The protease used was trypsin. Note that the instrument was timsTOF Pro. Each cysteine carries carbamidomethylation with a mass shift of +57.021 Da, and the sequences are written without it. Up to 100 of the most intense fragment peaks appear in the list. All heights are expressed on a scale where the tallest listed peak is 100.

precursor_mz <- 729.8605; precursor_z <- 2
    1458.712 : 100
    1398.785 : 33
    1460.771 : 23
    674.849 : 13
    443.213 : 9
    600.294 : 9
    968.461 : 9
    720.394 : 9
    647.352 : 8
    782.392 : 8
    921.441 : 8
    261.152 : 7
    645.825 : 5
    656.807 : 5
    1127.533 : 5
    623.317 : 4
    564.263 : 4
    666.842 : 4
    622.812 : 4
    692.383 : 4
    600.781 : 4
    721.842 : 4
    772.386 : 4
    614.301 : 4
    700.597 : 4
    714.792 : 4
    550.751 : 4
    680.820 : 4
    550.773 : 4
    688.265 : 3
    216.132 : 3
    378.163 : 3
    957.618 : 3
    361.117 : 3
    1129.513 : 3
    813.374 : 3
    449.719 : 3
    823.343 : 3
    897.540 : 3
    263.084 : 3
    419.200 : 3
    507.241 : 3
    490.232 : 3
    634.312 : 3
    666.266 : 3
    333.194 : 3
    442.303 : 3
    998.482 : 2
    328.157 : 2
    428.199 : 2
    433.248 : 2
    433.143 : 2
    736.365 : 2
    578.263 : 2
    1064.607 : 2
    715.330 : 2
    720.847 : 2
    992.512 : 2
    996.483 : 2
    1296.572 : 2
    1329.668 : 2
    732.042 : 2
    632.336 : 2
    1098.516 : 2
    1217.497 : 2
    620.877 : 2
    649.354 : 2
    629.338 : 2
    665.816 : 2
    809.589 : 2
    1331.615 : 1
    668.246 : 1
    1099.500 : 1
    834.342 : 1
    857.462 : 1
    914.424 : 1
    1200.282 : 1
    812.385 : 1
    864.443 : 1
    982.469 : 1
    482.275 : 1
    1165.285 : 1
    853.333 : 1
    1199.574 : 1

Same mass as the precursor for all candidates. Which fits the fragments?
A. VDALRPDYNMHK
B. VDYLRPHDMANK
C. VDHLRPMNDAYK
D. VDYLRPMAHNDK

Result: B, VDYLRPHDMANK.

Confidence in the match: firm
Assignments:
261.152,y2
378.163,b3
490.232,b8-NH3++
564.263,b9++
578.263,y5
614.301,y10-NH3++
622.812,y10++
623.317,y10++ isotope
629.338,b5-H2O
647.352,b5
656.807,b11++
715.330,y6
720.847,p-H2O++
812.385,y7
864.443,b7-NH3
968.461,y8
996.483,b8
1127.533,b9
1458.712,p